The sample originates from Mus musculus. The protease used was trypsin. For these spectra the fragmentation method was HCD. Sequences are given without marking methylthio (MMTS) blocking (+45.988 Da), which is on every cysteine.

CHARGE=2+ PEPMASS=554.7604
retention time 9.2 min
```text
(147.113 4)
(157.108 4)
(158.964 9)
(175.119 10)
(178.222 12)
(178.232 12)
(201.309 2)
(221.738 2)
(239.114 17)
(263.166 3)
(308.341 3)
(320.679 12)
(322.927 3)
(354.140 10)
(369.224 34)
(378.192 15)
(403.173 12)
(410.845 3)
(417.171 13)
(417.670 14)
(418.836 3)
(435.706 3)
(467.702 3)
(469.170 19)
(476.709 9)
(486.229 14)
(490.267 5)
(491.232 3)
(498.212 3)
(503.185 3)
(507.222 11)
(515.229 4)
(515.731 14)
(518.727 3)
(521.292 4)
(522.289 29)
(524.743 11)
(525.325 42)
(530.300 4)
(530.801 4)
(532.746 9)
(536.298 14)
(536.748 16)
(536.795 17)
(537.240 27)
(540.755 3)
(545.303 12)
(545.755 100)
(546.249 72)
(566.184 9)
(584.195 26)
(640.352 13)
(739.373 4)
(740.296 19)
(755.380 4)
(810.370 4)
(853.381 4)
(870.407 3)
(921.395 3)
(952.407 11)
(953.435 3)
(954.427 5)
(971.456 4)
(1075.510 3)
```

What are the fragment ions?
175.119: y1; 369.224: y3; 525.325: y4; 263.166: y4^2+; 640.352: y5; 320.679: y5^2+; 755.380: y6; 378.192: y6^2+; 870.407: y7; 435.706: y7^2+; 971.456: y8; 486.229: y8^2+; 239.114: b2; 354.140: b3; 469.170: b4; 584.195: b5; 740.296: b6; 467.702: b8^2+; 157.108: y1-H2O; 853.381: y7-NH3; 953.435: y8-H2O; 954.427: y8-NH3; 566.184: b5-H2O; 545.755: p-H2O^2+; 546.249: p-NH3^2+

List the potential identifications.
HTDDDRPPR (confidence 0.99)